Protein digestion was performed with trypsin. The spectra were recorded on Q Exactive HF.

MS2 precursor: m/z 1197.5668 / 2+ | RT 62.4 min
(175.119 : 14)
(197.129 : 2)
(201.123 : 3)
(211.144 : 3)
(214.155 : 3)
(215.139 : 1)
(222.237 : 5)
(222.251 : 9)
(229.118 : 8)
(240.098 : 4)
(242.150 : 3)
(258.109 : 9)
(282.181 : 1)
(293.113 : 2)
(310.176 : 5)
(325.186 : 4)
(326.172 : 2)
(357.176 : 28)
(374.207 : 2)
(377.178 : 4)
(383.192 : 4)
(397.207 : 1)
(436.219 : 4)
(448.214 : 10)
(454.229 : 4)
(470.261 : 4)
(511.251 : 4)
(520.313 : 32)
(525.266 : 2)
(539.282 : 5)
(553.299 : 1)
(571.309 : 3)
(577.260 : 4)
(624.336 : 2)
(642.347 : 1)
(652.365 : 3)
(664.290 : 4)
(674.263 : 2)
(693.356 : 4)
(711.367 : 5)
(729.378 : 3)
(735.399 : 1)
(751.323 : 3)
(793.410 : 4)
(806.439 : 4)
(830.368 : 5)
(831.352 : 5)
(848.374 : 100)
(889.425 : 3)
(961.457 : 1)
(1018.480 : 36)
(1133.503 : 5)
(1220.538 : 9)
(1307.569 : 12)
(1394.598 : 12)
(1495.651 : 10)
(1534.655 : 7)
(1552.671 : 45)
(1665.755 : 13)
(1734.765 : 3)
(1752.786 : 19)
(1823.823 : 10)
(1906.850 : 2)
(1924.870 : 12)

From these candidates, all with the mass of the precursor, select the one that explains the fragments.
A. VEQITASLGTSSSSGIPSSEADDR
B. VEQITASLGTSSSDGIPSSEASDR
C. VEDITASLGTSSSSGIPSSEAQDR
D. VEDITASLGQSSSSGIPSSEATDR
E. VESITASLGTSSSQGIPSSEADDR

B
How many b and y ions does each candidate match? 17 for A, 25 for B, 2 for C, 2 for D and 2 for E.

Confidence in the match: very high
Explained peaks:
- y1, 175.12
- internal IT-H2O, 197.13
- a2, 201.12
- internal IP, 211.14
- internal QI-CO, 214.16
- internal IT, 215.14
- b2, 229.12
- internal EQ-H2O, 240.10
- internal QI, 242.15
- internal EQ, 258.11
- b3, 357.18
- y3, 377.18
- internal DGIP, 383.19
- y4, 448.21
- b4, 470.26
- b5-H2O, 553.30
- b5, 571.31
- y5, 577.26
- b6-H2O, 624.34
- b6, 642.35
- y6, 664.29
- b7-H2O, 711.37
- b7, 729.38
- y7, 751.32
- y8-H2O, 830.37
- y8-NH3, 831.35
- y8, 848.37
- y9, 961.46
- y10, 1018.48
- y11, 1133.50
- y12, 1220.54
- y13, 1307.57
- y14, 1394.60
- y15, 1495.65
- y16-H2O, 1534.66
- y16, 1552.67
- y17, 1665.76
- y18-H2O, 1734.77
- y18, 1752.79
- y19, 1823.82
- y20-H2O, 1906.85
- y20, 1924.87